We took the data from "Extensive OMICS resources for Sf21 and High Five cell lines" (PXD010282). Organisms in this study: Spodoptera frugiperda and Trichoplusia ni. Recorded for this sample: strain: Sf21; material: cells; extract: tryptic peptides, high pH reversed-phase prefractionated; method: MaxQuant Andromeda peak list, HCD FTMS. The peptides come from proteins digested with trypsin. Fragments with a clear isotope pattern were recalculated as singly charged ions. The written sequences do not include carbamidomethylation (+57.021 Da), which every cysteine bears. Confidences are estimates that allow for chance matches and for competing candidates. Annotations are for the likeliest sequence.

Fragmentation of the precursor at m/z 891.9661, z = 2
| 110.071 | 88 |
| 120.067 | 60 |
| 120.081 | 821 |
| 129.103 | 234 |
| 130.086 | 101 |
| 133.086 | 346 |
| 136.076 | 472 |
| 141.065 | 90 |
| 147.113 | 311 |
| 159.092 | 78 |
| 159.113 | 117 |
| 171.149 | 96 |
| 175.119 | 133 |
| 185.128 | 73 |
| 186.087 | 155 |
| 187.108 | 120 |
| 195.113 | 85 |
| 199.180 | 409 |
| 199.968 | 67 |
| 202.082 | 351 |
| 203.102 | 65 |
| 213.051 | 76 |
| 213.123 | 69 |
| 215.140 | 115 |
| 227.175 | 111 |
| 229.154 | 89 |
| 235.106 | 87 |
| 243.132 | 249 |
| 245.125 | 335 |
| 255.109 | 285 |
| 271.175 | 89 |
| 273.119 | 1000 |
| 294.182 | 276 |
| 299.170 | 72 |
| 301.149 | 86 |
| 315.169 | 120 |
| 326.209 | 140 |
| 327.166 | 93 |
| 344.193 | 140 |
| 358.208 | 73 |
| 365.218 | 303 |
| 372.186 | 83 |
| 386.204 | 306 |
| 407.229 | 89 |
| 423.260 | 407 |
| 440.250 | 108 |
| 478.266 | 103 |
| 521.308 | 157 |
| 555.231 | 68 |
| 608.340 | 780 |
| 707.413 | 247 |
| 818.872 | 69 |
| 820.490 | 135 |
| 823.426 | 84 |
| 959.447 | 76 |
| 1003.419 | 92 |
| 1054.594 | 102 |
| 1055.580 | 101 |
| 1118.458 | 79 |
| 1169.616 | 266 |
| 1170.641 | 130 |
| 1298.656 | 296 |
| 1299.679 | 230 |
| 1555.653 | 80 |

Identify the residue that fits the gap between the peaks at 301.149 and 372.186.
The two peaks differ by 71.037; this matches alanine (A), residue mass 71.037.

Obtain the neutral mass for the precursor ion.
With 1.00728 as the proton mass, (m/z − 1.00728) × 2 = 1781.918 Da.

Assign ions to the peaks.
y1: 147.11
y2: 294.18
y3: 365.22
y5: 521.31
y6: 608.34
y7: 707.41
y8: 820.49
y10: 1054.59
y11: 1169.62
y12: 1298.66
b2: 187.11
b4: 301.15
b5: 372.19
y1-H2O: 129.10
y1-NH3: 130.09
a2: 159.11
a5: 344.19
int. GGA: 186.09
int. SGG: 202.08
int. SGGA: 273.12
int. GGAL: 299.17
int. SGVA: 315.17
Imm-F: 120.08

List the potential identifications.
VSGGALEDSFLVSGVAFK, 0.99

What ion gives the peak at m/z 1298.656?
m/z 1298.656 = y12; the last 12 residues (EDSFLVSGVAFK), charge 1+.

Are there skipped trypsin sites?
Zero missed sites.

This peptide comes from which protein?
T-complex protein 1 subunit eta (LOC118278805, A0A9R0E6B0, Spodoptera frugiperda), residues 200 to 217 (other genes whose proteins hold it: 1).

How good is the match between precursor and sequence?
Compared with the calculated m/z (891.9673), the error amounts to -1.3 ppm.